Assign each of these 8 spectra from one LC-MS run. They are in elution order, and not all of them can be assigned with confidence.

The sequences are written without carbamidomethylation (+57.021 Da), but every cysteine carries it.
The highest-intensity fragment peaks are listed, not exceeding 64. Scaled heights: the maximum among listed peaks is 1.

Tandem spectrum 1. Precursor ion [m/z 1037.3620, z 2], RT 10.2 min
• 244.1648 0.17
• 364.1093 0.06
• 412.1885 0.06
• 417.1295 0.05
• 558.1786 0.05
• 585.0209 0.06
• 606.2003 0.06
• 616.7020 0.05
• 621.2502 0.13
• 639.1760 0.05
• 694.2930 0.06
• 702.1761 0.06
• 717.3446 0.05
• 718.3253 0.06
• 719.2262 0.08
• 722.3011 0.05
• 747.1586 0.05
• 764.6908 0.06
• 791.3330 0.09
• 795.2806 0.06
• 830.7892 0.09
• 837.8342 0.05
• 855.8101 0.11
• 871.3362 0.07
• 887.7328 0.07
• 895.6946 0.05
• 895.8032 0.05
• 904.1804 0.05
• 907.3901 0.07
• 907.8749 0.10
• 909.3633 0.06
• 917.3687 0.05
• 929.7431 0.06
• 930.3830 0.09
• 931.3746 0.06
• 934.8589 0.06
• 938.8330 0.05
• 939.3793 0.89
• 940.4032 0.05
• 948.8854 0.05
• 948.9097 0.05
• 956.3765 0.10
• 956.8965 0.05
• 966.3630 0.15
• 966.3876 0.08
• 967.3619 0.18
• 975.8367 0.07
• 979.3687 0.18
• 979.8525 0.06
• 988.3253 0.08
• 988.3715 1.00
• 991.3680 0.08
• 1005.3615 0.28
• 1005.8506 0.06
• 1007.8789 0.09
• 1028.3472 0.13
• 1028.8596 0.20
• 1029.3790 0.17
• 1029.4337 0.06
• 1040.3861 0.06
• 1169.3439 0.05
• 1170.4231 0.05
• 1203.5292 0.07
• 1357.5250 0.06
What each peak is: 244.1648 -> y2, 717.3446 -> y6, 855.8101 -> y14++, 621.2502 -> b5, 722.3011 -> b6, 871.3362 -> y15-H3PO4++, 988.3715 -> parent-H3PO4++, 1005.3615 -> parent-CH4SO++, 1028.8596 -> parent-NH3++
Best hit: M[+15.9949]SEKETS[+79.9663]S[+79.9663]GEDQESEPK [70%]; or M[+15.9949]SEKETS[+79.9663]SGEDQES[+79.9663]EPK [10%]
Positional isomers that this scan does not fully resolve.

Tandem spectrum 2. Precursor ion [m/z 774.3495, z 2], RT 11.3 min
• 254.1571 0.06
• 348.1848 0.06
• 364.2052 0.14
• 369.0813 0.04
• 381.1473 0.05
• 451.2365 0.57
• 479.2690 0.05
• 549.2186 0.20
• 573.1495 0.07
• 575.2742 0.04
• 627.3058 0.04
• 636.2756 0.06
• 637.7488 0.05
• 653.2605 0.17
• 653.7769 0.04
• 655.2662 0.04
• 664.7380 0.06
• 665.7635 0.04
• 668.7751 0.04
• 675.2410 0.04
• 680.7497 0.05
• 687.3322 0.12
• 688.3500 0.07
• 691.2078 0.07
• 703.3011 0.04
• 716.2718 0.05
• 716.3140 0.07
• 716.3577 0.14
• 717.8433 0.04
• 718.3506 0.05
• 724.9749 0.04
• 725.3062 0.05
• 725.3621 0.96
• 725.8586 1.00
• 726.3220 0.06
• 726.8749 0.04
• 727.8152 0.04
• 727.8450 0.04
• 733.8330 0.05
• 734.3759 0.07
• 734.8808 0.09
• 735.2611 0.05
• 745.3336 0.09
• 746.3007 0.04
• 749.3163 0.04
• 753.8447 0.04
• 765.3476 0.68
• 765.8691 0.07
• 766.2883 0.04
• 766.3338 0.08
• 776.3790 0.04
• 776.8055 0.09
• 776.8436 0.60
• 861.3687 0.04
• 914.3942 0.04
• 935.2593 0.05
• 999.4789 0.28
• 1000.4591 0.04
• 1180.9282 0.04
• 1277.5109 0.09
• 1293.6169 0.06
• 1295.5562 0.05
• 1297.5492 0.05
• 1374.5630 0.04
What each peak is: 687.3322 -> y6, 999.4789 -> y10, 254.1571 -> b2, 549.2186 -> b4, 703.3011 -> b6, 861.3687 -> b8, 1277.5109 -> y12-NH3, 1293.6169 -> y13-H3PO4, 1374.5630 -> y13-NH3, 364.2052 -> b3-H2O, 451.2365 -> b4-H3PO4, 725.3621 -> parent-H3PO4++, 765.3476 -> parent-H2O++, 725.8586 -> parent-H3PO4++ 13C
Best hit: RPQS[+79.9663]PGASPSQAER [90%]
Monoisotopic mass: 1546.6889 Da; Cleavages seen: 4 of 13; Protein match: Msx2-interacting protein (SPEN, Q96T58)

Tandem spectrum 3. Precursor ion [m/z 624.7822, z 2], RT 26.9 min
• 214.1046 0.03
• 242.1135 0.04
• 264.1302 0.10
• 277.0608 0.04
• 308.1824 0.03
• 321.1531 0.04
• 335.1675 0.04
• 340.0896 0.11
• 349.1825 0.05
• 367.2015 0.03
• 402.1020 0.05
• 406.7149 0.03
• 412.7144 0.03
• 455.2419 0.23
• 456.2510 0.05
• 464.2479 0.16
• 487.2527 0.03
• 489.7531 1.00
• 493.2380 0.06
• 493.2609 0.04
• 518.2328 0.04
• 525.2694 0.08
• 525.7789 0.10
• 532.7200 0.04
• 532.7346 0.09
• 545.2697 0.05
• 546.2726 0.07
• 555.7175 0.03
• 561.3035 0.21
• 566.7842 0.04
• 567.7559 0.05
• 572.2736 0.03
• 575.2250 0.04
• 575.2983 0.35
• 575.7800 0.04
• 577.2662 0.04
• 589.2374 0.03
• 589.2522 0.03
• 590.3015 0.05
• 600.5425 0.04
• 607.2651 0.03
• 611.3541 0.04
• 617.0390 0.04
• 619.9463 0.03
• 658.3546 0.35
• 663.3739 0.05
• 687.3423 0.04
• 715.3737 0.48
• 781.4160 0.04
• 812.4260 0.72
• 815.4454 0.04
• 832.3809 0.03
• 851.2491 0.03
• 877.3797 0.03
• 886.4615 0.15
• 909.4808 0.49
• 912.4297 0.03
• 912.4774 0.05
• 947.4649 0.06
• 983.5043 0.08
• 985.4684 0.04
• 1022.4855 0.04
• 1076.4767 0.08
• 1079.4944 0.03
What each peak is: 367.2015 -> y3, 464.2479 -> y4, 561.3035 -> y5, 658.3546 -> y6, 715.3737 -> y7, 812.4260 -> y8, 406.7149 -> y8++, 909.4808 -> y9, 455.2419 -> y9++, 1076.4767 -> y10, 340.0896 -> b3, 349.1825 -> y3-H2O, 489.7531 -> y10-H3PO4++, 525.2694 -> y11-H3PO4++, 242.1135 -> b3-H3PO4, 493.2380 -> b6-H3PO4, 687.3423 -> b8-H3PO4, 947.4649 -> b10-H3PO4
Best hit: TAS[+79.9663]PPGPPPYGK [99%]
Monoisotopic mass: 1247.5588 Da; Cleavages seen: 8 of 11; Protein match: Atrophin-1 (ATN1, P54259)

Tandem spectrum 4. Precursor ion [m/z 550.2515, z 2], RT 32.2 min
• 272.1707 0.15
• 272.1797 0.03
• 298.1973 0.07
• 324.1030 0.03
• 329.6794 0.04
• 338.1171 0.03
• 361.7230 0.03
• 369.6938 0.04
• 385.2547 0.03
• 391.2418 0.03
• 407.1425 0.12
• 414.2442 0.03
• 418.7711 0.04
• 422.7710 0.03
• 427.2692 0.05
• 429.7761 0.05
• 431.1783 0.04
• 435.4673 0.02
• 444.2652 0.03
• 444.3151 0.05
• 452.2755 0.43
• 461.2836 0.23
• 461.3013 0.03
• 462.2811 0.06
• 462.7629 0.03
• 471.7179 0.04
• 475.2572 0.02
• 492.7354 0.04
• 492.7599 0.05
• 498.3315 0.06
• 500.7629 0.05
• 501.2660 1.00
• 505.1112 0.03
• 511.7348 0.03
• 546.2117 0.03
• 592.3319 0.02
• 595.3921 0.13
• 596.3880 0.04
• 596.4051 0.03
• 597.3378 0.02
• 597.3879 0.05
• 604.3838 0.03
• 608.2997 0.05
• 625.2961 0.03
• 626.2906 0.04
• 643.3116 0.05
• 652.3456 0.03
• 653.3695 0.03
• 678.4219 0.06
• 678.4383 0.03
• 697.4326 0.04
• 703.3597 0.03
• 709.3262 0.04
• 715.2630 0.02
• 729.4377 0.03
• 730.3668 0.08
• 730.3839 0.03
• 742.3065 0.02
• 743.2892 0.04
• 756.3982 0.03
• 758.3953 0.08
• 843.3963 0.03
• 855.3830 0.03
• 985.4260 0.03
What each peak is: 272.1707 -> y2, 385.2547 -> y3, 498.3315 -> y4, 595.3921 -> y5, 298.1973 -> y5++, 324.1030 -> b2, 505.1112 -> b3, 715.2630 -> b5, 678.4219 -> y6-H3PO4, 758.3953 -> y6-H2O, 407.1425 -> b3-H3PO4, 730.3668 -> b6-H3PO4, 501.2660 -> parent-H3PO4++
Best hit: S[+79.9663]RT[+79.9663]PLLPR [99%]
Monoisotopic mass: 1098.4988 Da; Cleavages seen: 5 of 7; Protein match: Serine/arginine repetitive matrix protein 2 (SRRM2, Q9UQ35)

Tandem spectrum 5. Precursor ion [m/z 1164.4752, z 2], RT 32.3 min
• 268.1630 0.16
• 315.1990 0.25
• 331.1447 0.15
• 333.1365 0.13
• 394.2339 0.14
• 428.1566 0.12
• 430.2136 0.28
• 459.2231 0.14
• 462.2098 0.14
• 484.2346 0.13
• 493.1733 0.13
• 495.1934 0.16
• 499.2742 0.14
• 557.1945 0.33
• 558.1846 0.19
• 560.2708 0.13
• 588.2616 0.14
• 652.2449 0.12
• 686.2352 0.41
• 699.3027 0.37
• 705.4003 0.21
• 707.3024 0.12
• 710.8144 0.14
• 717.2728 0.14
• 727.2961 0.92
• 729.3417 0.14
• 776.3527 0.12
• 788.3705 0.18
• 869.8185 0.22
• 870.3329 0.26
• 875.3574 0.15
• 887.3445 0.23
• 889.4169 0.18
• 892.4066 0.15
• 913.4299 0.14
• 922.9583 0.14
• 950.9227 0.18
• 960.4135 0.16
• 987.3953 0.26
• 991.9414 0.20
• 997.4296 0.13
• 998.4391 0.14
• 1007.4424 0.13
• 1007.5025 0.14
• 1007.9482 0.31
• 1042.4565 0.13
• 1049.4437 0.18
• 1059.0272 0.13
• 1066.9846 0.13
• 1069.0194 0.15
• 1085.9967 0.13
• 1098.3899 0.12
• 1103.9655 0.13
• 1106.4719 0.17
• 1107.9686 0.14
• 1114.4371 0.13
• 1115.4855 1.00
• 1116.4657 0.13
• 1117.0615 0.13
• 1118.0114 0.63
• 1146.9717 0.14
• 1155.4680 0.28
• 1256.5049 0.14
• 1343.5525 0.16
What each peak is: 557.1945 -> y4, 686.2352 -> y5, 987.3953 -> y8, 331.1447 -> b3, 430.2136 -> b4, 727.2961 -> b6, 1007.4424 -> b18++, 459.2231 -> y4-H3PO4, 588.2616 -> y5-H3PO4, 788.3705 -> y7-H3PO4, 889.4169 -> y8-H3PO4, 998.4391 -> b18-H2O++, 699.3027 -> a6, 1115.4855 -> parent-H3PO4++, 1155.4680 -> parent-H2O++
Best hit: ACVVCHPSDSLDTSIEKNS[+79.9663]E [90%]
Monoisotopic mass: 2326.9447 Da; Cleavages seen: 7 of 19; Protein match: Adenosine receptor A3 (ADORA3, P0DMS8)

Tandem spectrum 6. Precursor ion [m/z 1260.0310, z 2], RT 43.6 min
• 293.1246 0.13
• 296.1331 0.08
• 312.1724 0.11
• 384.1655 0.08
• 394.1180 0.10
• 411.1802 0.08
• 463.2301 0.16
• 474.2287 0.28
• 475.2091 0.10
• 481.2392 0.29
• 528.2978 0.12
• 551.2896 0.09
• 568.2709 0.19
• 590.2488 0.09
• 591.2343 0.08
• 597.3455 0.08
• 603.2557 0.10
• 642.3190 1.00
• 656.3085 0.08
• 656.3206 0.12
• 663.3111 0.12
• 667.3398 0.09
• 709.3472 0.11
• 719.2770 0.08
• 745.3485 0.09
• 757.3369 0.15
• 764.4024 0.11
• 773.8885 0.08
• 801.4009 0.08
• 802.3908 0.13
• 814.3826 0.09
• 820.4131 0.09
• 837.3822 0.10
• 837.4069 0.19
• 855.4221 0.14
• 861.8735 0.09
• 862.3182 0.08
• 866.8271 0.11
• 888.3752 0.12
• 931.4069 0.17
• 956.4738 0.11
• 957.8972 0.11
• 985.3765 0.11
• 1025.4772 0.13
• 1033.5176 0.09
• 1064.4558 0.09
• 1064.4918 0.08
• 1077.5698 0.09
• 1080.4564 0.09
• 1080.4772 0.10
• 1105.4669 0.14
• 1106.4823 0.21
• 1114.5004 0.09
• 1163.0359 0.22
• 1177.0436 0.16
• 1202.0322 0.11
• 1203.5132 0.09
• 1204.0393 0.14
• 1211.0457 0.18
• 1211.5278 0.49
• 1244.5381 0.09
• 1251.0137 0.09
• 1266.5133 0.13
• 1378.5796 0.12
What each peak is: 474.2287 -> y4, 642.3190 -> y6, 757.3369 -> y7, 931.4069 -> y9, 1105.4669 -> y11, 1378.5796 -> y13, 481.2392 -> b6-H3PO4, 568.2709 -> b7-H3PO4, 855.4221 -> b10-H3PO4, 956.4738 -> b11-H3PO4, 1211.0457 -> parent-H3PO4++, 1251.0137 -> parent-H2O++
Best hit: S[+79.9663]PGASVSSSLTSLCSSSSDPAPSDR [65%]; or SPGAS[+79.9663]VSSSLTSLCSSSSDPAPSDR [5%]; or SPGASVSSSLTS[+79.9663]LCSSSSDPAPSDR [5%]
Positional isomers that this scan does not fully resolve.

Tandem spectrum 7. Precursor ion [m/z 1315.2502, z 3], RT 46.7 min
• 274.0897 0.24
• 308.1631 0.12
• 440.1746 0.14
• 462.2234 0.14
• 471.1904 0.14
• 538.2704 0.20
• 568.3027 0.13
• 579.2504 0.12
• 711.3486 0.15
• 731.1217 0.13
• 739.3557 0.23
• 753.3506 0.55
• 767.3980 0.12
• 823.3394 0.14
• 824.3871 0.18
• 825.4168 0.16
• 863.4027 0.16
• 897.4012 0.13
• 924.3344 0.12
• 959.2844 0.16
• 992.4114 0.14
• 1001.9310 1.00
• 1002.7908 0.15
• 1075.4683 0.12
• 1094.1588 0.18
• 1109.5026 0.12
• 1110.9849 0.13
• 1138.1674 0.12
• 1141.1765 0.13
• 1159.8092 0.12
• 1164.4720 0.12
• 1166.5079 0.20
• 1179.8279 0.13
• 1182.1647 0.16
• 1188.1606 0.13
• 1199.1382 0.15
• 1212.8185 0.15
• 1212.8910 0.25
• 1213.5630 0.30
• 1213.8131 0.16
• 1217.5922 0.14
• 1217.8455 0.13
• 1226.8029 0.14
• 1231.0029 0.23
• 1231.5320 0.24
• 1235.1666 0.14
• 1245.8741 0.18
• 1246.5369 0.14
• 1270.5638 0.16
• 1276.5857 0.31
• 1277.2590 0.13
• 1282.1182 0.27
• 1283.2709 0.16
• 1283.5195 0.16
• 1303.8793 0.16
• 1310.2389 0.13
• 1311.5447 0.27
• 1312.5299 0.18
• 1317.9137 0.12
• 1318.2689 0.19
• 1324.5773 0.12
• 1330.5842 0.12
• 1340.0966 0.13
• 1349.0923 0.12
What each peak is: 753.3506 -> y6, 739.3557 -> y13++, 1001.9310 -> y18++, 1109.5026 -> y20++, 1166.5079 -> y22++, 1330.5842 -> y25++, 308.1631 -> b3, 538.2704 -> b5, 824.3871 -> b8, 863.4027 -> b9-H2O
Best hit: [-17.0265]-QVPVMQGTGM[+15.9949]QGASIQGGSQPGGFS[+79.9663]PGQNQVTPQDHEK [55%]

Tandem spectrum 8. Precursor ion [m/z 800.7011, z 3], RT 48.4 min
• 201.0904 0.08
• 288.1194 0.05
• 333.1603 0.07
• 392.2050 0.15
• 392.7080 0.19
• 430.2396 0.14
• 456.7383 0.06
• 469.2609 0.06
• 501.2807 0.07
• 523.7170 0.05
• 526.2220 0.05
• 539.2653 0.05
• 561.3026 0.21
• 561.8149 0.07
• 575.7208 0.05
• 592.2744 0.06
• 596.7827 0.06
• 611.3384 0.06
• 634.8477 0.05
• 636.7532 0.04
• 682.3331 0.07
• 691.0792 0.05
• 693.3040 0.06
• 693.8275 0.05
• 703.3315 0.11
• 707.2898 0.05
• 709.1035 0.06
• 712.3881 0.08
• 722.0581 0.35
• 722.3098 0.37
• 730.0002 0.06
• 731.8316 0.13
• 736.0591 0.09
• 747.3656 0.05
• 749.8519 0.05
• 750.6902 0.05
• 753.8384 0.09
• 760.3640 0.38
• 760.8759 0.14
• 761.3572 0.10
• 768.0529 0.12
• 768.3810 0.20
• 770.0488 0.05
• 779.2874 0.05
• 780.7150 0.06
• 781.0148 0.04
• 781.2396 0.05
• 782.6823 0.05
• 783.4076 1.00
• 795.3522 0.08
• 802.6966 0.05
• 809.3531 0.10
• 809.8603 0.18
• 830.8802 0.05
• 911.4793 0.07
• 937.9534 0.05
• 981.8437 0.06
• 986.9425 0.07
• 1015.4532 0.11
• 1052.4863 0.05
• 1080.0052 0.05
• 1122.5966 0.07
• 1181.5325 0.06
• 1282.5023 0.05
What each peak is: 430.2396 -> y4, 501.2807 -> y5, 783.4076 -> y8, 392.2050 -> y8++, 911.4793 -> y9, 561.3026 -> y11++, 1015.4532 -> y18++, 201.0904 -> b2, 722.3098 -> b7, 809.3531 -> b14++, 1181.5325 -> b11-H3PO4, 760.3640 -> b14-H3PO4++, 768.0529 -> parent-H3PO4+++, 768.3810 -> parent-H3PO4+++ 13C, 809.8603 -> b14++ 13C
Best hit: AEVAS[+79.9663]ALRSFS[+79.9663]PLQPGQAPTGR [50%]; or AEVASALRS[+79.9663]FS[+79.9663]PLQPGQAPTGR [25%]; or AEVAS[+79.9663]ALRS[+79.9663]FSPLQPGQAPTGR [10%]
Positional isomers that this scan does not fully resolve.
Protein match: Autophagy-related protein 9A (ATG9A, Q7Z3C6)

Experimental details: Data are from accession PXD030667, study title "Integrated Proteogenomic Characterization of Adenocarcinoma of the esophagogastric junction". The sample under study is from Homo sapiens. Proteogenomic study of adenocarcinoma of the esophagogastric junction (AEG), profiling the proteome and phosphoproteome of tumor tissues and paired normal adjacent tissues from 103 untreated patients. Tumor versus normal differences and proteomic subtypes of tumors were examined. Digestion enzyme: trypsin. Data acquired on autoflex.